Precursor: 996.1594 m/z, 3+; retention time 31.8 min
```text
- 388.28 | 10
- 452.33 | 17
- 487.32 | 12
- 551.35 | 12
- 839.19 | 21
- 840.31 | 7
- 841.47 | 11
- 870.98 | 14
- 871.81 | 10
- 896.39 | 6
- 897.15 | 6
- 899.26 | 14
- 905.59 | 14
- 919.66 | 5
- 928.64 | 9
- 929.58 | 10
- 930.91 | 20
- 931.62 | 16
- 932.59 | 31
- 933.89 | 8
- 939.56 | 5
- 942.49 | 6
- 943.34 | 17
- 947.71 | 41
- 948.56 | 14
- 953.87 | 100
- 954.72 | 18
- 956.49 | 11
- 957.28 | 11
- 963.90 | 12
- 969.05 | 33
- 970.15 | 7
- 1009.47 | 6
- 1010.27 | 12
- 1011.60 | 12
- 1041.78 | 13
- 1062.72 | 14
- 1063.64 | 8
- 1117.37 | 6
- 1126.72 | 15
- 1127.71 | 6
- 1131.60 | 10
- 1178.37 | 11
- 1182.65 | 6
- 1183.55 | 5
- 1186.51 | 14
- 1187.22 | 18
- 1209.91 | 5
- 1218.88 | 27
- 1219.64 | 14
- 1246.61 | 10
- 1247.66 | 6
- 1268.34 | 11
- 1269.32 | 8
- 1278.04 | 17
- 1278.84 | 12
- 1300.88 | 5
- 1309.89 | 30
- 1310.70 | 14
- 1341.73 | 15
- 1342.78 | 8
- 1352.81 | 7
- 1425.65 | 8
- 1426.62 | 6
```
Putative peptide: (+304.21)-M(+15.99)VPQEPEDRLETDDQEM(+15.99)K(+304.21)R [99%]
Formula: C109[13C]14H204N34[15N]2O45S2
Annotation: 1011.60 = y5, 1126.72 = y6, 870.98 = y11++, 928.64 = y12++, 1041.78 = y14++, 1218.88 = y17++, 1268.34 = y18++, 452.33 = b1, 551.35 = b2, 905.59 = b5, 1131.60 = b7, 1246.61 = b8, 930.91 = b13++, 1117.37 = b16++, 919.66 = y12-H2O++, 1209.91 = y17-H2O++, 1127.71 = y6 isotope, 1247.66 = b8 isotope

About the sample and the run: In terms of species, the sample is from Rattus rattus. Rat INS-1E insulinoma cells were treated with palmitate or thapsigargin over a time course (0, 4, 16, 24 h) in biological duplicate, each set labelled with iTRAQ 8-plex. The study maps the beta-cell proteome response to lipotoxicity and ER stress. Sample conditions: material: INS-1E insulinoma cells; strain: INS-1E. Digestion was done with trypsin. Recorded with CID fragmentation (instrument: LTQ Orbitrap Velos). Fragment m/z values are accurate only to about 0.5.